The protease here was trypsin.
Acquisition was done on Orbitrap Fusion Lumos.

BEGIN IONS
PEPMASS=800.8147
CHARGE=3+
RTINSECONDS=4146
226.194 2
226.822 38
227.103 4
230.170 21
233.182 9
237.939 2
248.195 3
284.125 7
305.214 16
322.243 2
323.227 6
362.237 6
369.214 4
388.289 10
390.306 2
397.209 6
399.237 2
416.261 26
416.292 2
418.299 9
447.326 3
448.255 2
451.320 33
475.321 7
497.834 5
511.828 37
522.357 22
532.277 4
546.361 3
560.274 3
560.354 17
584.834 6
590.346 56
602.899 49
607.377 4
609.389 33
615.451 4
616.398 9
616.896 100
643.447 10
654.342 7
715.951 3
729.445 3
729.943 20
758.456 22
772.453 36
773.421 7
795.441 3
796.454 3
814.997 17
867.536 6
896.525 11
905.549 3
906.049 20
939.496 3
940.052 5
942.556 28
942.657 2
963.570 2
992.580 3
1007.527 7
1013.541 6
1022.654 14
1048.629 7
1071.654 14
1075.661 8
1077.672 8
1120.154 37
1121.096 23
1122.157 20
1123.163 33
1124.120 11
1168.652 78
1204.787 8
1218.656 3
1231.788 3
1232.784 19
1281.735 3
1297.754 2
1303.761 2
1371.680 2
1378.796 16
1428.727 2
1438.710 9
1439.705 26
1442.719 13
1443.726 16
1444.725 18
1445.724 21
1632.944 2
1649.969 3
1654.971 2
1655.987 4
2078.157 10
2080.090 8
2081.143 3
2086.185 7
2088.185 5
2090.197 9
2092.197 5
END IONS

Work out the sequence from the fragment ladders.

The precursor ion (m/z 800.8147, charge 3+) has a neutral mass of 2399.422 Da.

Stepping through the y ions from the C-terminus, beginning from water plus a proton (19.018):
y1 451.320: +432.302 = K(+304.21)
y2 522.357: +71.037 = A
y3 609.389: +87.032 = S
y4 772.453: +163.064 = Y
y6 942.556: +170.103 = a gap that could be A + V, or G + L/I
y8 1168.652: +226.096 = a gap that could be E + P
y9 1281.735: +113.083 = L/I
y10 1378.796: +97.061 = P
Subtracting the last y ion from MH+: 1021.63 = a stretch of undetermined residues

b series, read from the N-terminus, beginning at a proton (1.007):
b1 362.237: +361.230 = G with the terminal +304.21
b2 475.321: +113.084 = L/I
b3 590.346: +115.025 = D
b4 1022.654: +432.308 = K(+304.21)
b6 1232.784: +210.130 = a gap that could be L/I + P

From these steps alone: (tmtpro)-GLDK(tmtpro)PL<gap 226.096><gap 170.103>YSAK(tmtpro). Mass does not tell L from I, so L stands for either.

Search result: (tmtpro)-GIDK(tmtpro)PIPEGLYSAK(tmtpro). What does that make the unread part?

PE accounts for the 226.096 gap (calc. 226.095).
GL accounts for the 170.103 gap (calc. 170.106).
Calculated mass 2399.425 Da; observed 2399.422 Da.

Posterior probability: 99%
Fragment ions:
227.10: internal PE
284.13: internal PEG
305.21: tag ion
362.24: b1
397.21: internal IPEG
447.33: a2
451.32: y1
475.32: b2
511.83: b4²⁺
522.36: y2
560.27: internal PEGLY
560.35: b5²⁺
584.83: y8²⁺
590.35: b3
609.39: y3
616.90: b6²⁺
643.45: internal K(tmtpro)PI
729.94: b8²⁺
758.46: b9²⁺
772.45: y4
815.00: b10²⁺
896.53: b11²⁺
906.05: y11²⁺
940.05: b12²⁺
942.56: y6
963.57: y12²⁺
1022.65: b4
1168.65: y8
1204.79: a6
1232.78: b6
1281.74: y9
1378.80: y10